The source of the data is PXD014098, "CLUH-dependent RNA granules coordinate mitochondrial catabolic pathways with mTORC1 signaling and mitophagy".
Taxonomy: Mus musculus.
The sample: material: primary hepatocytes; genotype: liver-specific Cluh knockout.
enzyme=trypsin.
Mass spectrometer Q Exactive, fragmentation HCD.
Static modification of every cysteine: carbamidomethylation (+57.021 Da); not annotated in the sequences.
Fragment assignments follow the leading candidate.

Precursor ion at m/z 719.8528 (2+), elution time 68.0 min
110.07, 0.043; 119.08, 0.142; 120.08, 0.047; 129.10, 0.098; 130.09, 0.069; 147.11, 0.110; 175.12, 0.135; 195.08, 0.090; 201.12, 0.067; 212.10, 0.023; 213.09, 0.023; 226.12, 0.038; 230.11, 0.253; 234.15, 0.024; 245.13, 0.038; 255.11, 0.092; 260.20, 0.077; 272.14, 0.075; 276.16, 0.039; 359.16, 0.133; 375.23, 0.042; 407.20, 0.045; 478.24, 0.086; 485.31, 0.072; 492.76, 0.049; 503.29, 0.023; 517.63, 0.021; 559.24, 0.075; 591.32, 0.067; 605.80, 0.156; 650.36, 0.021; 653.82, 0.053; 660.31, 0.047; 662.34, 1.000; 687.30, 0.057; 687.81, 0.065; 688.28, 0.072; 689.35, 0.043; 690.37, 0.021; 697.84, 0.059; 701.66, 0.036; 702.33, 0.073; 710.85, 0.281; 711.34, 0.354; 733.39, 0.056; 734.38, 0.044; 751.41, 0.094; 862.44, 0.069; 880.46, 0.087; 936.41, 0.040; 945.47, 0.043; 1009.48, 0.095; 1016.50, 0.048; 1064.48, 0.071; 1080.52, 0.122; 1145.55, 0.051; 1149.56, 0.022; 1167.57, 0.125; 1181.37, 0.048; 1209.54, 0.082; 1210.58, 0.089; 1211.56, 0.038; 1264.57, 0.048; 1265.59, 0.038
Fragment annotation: imm(F) = 120.08, y1 = 175.12, internal-LS = 201.12, y2-NH3 = 245.13, b2-NH3 = 255.11, b2 = 272.14, y3 = 375.23, y4 = 503.29, b5 = 559.24, y5 = 650.36, y11-NH3++ = 653.82, y11++ = 662.34, b6 = 688.28, prec-H2O++ = 710.85, prec-NH3++ = 711.34, y6-H2O = 733.39, y6-NH3 = 734.38, y6 = 751.41, y7-H2O = 862.44, y7 = 880.46, b8 = 936.41, y8 = 1009.48, b9 = 1064.48, y9 = 1080.52, y10-H2O = 1149.56, y10 = 1167.57, b11 = 1264.57
Best match: DRSAEETFQLSR
P(correct): 99%
Alternative assignments: none close
Mods: none | Elemental formula: C59H95N19O23 | Matched intensity: 57% | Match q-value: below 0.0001 | Species: Mus musculus | Residues the ladder does not order: L10-S11
Probable co-eluting peptide: TQEAM[Oxidation]EAALAMEK, 2+, precursor 719.83. Ions: y1 = 147.11, b2 = 230.11, y2 = 276.16, b3 = 359.16, y3 = 407.20, y4 = 478.24, y5 = 591.32, y11 = 1209.54